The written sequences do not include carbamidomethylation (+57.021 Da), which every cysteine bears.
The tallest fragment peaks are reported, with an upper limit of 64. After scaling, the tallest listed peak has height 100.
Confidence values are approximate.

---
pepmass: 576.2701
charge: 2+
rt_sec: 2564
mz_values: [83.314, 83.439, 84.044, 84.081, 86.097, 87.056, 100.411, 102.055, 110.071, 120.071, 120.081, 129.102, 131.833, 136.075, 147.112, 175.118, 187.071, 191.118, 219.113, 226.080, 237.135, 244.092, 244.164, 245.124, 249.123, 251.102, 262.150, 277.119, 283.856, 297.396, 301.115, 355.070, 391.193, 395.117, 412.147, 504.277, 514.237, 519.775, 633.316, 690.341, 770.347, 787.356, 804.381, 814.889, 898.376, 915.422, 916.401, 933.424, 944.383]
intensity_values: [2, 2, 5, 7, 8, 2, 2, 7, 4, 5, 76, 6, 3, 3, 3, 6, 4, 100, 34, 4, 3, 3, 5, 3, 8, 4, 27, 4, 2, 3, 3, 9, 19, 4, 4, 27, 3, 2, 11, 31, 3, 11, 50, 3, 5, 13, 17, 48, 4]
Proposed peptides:
* AFENGEIESR (confidence 99%)
Elemental formula: C48H74N14O19
Error: +0.2 ppm
Intensity explained: 85%
Backbone bonds with an ion: 8 of 9
Observed mass: 1150.526 Da
Residues whose order the peaks leave open: A1-F2
Identified fragments: y1 at 175.118, y2 at 262.150, y3 at 391.193, y4 at 504.277, y5 at 633.316, y6 at 690.341, y7 at 804.381, y8 at 933.424, b2 at 219.113, y2-NH3 at 245.124, y7-NH3 at 787.356, y8-H2O at 915.422, y8-NH3 at 916.401, a2 at 191.118, int GE at 187.071, int EN-H2O at 226.080, int EN at 244.092, int FE-CO at 249.123, int FE at 277.119, int ENG at 301.115, immonium E-H2O at 84.044, immonium L/I at 86.097, immonium N at 87.056, immonium E at 102.055, immonium F at 120.081

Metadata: Material from Bacillus atrophaeus ATCC 9372 was analysed. Conditions of this sample: strain: ATCC 9372; material: spores; extract: SDS-PAGE single band, trypsin digest. Protease used: trypsin. Instrument used: Q Exactive HF.